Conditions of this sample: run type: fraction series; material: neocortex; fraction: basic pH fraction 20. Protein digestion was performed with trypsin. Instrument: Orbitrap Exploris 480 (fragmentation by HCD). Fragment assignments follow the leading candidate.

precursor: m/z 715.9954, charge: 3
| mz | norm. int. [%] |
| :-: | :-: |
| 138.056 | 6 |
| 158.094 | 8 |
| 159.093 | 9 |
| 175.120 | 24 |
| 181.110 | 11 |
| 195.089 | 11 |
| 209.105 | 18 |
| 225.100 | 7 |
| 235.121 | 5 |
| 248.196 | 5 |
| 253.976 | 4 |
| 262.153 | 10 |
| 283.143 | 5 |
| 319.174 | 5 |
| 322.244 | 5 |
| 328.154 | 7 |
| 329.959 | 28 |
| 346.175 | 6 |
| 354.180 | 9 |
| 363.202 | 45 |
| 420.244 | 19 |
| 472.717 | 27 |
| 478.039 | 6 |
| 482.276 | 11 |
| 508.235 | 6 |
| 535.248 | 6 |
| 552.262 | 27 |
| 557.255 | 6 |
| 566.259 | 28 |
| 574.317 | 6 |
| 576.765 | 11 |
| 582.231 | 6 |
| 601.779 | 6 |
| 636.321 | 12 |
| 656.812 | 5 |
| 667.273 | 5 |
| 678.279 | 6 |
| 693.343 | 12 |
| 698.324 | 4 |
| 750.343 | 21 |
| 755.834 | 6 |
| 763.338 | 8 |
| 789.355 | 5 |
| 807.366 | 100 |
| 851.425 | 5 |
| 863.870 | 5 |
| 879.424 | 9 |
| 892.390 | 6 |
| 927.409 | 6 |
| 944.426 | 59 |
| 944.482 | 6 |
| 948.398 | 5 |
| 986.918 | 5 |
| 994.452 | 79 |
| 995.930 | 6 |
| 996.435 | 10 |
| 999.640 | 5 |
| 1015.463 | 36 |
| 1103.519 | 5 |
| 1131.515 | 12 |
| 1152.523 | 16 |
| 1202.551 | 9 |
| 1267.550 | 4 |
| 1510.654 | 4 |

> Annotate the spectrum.
y1-NH3 158.094; immonium W 159.093; y1 175.120; int. HA-CO 181.110; int. HG 195.089; int. HA 209.105; y2 262.153; y3-NH3 346.175; y3 363.202; b1 420.244; y10^2 472.717; y11^2 508.235; y5 535.248; b7-H2O^2 557.255; b7^2 566.259; y12^2 576.765; b8^2 601.779; b3 636.321; b4 693.343; y8 750.343; b12^2 755.834; y9-H2O 789.355; y9 807.366; a5 851.425; y17^2 863.870; b5 879.424; b15^2 892.390; y10 944.426; b6 994.452; y11 1015.463; a7 1103.519; b7 1131.515; y12 1152.523; b8 1202.551; y13 1267.550

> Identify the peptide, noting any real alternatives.
(tmtpro)-DSEGWDHAHGGGTGDTSR, 0.99

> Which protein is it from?
Rabphilin-3A (Rph3a, P47708), residues 244 to 261.

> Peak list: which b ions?
b1, b3, b4, b5, b6, b7, b8, b12 and b15.

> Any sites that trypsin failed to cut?
No site was missed.

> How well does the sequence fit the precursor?
Since the calculated m/z is 715.9884, the error works out to +9.8 ppm.